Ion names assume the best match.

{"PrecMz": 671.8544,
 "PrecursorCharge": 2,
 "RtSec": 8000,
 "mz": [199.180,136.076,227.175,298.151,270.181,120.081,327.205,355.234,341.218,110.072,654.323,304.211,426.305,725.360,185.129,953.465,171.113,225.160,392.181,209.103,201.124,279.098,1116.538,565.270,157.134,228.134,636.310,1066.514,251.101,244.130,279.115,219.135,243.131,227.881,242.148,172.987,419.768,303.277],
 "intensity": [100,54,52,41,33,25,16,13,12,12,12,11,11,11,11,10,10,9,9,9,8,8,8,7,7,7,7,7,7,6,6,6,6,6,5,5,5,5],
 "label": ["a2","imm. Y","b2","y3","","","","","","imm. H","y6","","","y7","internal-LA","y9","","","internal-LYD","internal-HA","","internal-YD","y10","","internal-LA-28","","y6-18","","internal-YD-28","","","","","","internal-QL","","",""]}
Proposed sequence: LLYDLADQLHAA
Match probability: 0.80
Other contenders: other (prob. 0.20)

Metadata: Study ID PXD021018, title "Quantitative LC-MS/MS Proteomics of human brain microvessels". The specimen is from Homo sapiens. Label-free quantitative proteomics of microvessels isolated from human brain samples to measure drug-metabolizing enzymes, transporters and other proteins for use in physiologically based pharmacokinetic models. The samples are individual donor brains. Conditions of this sample: material: brain microvessels; extract: tryptic peptides (FASP). Digestion was done with trypsin. Mass spectrometer Q Exactive HF, fragmentation HCD.